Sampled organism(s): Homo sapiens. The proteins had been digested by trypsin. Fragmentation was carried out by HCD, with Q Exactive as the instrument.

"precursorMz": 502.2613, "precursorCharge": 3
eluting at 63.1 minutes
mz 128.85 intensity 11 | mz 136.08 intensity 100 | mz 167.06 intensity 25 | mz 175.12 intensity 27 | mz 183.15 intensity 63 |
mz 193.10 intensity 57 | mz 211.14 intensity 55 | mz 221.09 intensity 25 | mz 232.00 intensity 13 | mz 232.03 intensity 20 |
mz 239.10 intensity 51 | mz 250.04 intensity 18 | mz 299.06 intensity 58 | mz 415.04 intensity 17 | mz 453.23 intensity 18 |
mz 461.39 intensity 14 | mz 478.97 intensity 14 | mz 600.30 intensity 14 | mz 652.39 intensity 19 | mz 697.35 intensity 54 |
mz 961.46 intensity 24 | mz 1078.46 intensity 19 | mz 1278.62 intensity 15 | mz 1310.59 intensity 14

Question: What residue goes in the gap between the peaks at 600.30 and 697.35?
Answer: The interval measures 97.05 and matches proline (P), residue mass 97.05.

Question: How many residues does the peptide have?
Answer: A total of 12 residues.

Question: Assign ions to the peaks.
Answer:
136.08 imm Y
175.12 y1
183.15 int(IP-CO)
193.10 a2
211.14 int(IP)
221.09 b2
453.23 y3
600.30 y4
697.35 y5
961.46 y7

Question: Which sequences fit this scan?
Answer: GYIPIYTPFFMR
P(correct): 0.99
Could also be: none found